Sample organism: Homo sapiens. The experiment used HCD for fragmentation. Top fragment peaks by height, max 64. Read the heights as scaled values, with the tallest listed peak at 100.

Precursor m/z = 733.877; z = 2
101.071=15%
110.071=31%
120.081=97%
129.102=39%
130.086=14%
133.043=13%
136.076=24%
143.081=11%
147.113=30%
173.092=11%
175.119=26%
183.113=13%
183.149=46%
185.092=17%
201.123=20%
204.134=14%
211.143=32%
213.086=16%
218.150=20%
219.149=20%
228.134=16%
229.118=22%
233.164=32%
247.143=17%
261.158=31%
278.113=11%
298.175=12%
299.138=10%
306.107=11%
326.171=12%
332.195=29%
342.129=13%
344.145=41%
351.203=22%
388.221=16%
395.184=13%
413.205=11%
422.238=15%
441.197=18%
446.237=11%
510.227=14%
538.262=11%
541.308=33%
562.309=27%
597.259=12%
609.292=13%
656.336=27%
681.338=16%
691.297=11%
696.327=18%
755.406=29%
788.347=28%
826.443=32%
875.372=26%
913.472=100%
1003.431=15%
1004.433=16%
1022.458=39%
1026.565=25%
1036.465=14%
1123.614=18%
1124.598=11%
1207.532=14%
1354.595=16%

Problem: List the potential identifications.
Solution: LDDPLSAVDSHVAK
Assignment confidence: almost certain

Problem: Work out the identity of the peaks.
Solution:
110.071 → imm H
129.102 → y1-H2O
130.086 → y1-NH3
147.113 → y1
201.123 → a2
218.150 → y2
229.118 → b2
298.175 → internal-PLS
326.171 → internal-DPL
344.145 → b3
413.205 → a4
441.197 → b4
541.308 → y5
562.309 → y11++
656.336 → y6
755.406 → y7
826.443 → y8
913.472 → y9
1026.565 → y10
1123.614 → y11